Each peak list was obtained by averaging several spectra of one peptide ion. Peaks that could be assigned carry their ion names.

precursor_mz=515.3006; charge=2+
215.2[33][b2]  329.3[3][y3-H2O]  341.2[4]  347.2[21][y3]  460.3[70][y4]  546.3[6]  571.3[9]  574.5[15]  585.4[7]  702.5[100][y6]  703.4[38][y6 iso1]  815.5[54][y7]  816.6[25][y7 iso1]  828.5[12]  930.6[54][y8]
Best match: VDIELLATR (confidence 99%)
Formula: C45H80N12O15
Monoisotopic mass: 1028.5866 Da
Intensity explained: 88%
Bond coverage: 5 of 8
Species: Escherichia coli

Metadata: Organism of origin: Escherichia coli. Spectra were acquired by HCD fragmentation. Low-resolution MS/MS; allow 0.5 m/z on fragment masses.